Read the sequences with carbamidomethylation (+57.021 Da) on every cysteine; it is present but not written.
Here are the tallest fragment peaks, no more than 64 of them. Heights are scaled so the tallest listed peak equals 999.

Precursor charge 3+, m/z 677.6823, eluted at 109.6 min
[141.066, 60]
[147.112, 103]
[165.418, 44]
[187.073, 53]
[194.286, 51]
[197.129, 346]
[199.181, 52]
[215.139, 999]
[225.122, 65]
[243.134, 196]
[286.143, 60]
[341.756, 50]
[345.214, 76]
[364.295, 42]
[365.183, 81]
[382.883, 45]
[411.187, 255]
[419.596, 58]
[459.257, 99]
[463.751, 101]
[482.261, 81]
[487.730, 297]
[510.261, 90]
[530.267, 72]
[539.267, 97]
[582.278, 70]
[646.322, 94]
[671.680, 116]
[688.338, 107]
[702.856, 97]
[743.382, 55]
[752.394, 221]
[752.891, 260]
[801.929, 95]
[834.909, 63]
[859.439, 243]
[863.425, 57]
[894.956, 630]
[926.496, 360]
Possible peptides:
#1 ELADVVLVDIPQLENPTK with a calcium ion in place of two protons (+37.947 Da) (unlocalised) (0.90)
Fragment assignments: 147.112 = y(1); 187.073 = internal AD; 215.139 = a(2); 225.122 = b(2)-H2O; 243.134 = b(2); 286.143 = y(5)-NH3++; 345.214 = y(3); 411.187 = b(4)-H2O; 459.257 = y(4); 463.751 = y(8)++; 510.261 = b(5)-H2O; 671.680 = precursor-H2O+++; 702.856 = y(12)++; 743.382 = y(13)-H2O++; 752.394 = y(13)++; 752.891 = y(13)++ M+1; 801.929 = y(14)++; 859.439 = y(15)++; 894.956 = y(16)++; 926.496 = y(8)

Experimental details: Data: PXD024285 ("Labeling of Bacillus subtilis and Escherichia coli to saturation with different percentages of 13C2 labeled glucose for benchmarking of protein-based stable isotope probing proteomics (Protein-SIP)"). Species listed for the study: Escherichia coli and Bacillus subtilis subsp. subtilis 6051-HGW. Conditions of this sample: strain: ATCC 6051; material: cells; medium: Bacillus minimal medium with glucose; treatment: glucose-2-13C labeling; dose: 0% 13C2 glucose (natural abundance). Digestion protease: trypsin. Peptides were fragmented with HCD and the spectra were recorded on Q Exactive Plus.